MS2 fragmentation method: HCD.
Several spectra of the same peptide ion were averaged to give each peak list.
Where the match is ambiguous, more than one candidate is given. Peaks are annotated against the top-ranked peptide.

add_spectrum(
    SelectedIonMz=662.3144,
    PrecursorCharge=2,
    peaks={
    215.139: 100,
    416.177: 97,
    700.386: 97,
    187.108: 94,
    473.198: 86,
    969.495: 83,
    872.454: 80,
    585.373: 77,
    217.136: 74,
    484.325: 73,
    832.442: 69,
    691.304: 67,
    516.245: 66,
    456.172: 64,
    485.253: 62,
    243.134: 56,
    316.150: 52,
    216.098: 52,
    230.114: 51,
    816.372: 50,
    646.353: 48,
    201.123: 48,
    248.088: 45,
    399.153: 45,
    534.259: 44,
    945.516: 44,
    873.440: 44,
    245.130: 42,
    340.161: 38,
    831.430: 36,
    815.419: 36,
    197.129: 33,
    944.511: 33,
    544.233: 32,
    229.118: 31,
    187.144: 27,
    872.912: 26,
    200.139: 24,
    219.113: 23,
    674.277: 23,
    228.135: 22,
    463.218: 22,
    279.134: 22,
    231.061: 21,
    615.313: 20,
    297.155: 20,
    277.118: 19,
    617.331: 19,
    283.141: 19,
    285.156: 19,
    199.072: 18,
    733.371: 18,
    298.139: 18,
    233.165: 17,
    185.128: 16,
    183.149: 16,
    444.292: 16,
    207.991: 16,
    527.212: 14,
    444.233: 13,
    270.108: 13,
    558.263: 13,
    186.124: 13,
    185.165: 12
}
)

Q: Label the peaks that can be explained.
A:
  248.09 y2 +ND
  416.18 y4 +PA
  473.20 y5 +G
  544.23 y6 +A
  691.30 y7 +F
  187.11 b2 +SV
  316.15 b3 +E
  463.22 b4 +F
  534.26 b5 +A
  231.06 y2-NH3
  399.15 y4-NH3
  456.17 y5-NH3
  527.21 y6-NH3
  674.28 y7-NH3
  298.14 b3-H2O
  516.25 b5-H2O
  615.31 b6-H2O
  283.14 PAN internal
  297.16 AGPA internal
  340.16 GPAN internal

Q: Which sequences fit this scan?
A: SVEFAVFAGPAND (99%)

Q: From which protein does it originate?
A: Aspartate--tRNA ligase (aspS, P21889), residues 301 to 313.

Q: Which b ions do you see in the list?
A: b2, b3, b4 and b5.

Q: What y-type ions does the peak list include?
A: y2, y4, y5, y6 and y7.

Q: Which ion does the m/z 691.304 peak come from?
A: That's y7 at m/z 691.304, in other words the last 7 residues (FAGPAND), charge 1+.